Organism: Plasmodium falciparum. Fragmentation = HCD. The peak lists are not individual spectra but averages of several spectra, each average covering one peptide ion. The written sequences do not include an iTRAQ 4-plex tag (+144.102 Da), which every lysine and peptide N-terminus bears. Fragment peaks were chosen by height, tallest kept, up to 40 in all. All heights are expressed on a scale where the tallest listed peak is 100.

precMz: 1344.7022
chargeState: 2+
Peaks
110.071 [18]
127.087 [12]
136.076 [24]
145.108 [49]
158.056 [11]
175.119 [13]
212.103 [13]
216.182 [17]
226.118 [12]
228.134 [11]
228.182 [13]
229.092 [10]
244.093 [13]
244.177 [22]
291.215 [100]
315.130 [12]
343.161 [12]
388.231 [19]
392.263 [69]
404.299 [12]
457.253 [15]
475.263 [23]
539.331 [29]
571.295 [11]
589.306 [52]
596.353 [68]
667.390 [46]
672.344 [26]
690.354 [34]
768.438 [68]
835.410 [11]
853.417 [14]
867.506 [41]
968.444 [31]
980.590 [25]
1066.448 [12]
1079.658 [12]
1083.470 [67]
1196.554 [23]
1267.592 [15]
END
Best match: VSGSNTYDDLAGADVVIVTAGFTK - firm, 99%
PTMs: only the fixed ones
Elemental formula: C113[13C]6H190N28[15N]2O40
Explained intensity: 88%
Bonds covered: 19 of 23
Ion assignments: 136.076 immonium Y | 145.108 tag ion | 216.182 a1 | 244.093 int. GAD | 244.177 b1 | 291.215 y1 | 315.130 int. AGAD | 343.161 int. GADV | 388.231 b3 | 392.263 y2 | 457.253 b4-H2O | 475.263 b4 | 539.331 y3 | 571.295 b5-H2O | 589.306 b5 | 596.353 y4 | 667.390 y5 | 672.344 b6-H2O | 690.354 b6 | 768.438 y6 | 835.410 b7-H2O | 853.417 b7 | 867.506 y7 | 968.444 b8 | 980.590 y8 | 1066.448 b9-NH3 | 1079.658 y9 | 1083.470 b9 | 1196.554 b10 | 1267.592 b11